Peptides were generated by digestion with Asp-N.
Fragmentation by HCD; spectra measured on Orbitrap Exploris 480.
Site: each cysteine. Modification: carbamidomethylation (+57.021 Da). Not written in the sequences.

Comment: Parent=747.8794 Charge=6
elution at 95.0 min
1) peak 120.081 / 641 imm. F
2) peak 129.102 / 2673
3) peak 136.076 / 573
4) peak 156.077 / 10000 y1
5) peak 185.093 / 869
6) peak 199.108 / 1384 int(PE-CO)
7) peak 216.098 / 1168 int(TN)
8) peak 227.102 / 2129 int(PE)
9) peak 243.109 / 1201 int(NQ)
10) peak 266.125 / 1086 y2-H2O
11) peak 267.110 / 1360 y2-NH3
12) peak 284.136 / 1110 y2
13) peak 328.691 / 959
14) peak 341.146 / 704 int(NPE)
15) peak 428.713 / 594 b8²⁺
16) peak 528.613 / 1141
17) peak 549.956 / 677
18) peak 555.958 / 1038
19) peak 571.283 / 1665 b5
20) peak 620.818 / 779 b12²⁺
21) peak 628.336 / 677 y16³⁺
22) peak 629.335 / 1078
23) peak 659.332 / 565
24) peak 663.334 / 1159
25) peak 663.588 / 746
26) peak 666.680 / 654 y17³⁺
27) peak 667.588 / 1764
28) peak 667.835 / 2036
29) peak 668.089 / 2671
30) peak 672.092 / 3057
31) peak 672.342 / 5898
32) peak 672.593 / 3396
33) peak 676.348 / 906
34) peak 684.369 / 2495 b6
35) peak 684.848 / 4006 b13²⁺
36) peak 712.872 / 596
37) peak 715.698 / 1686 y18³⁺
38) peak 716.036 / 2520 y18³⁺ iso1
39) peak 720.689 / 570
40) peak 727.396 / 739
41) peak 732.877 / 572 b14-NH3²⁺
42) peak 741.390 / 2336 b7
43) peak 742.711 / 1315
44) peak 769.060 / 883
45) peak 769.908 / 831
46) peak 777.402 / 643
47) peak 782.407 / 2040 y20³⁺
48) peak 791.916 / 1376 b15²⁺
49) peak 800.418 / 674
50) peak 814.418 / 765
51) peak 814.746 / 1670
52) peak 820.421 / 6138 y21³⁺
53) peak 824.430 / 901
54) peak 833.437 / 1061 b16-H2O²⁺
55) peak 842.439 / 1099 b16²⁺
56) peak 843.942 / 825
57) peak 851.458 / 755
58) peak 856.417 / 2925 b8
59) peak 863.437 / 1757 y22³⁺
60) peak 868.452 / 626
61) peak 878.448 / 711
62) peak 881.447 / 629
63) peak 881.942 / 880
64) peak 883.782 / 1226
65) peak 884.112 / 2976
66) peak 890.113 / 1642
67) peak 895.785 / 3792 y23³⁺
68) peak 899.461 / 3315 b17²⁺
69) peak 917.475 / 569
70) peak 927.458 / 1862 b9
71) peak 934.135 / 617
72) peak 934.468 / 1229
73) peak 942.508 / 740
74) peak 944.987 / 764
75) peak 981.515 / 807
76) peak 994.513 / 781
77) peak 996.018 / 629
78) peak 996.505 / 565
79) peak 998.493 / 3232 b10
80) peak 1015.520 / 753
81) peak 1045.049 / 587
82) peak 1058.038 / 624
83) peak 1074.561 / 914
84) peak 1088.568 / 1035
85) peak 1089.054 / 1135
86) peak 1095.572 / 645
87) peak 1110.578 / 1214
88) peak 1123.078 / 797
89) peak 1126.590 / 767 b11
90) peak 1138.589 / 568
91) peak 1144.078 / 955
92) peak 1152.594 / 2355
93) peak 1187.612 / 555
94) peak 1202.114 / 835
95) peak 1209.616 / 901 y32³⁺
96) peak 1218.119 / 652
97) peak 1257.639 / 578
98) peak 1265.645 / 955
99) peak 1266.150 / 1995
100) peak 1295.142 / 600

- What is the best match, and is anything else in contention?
  DGERLIGDAAKNQLTTNPENTVFDAKRLIGREWSDSTVQH - 99%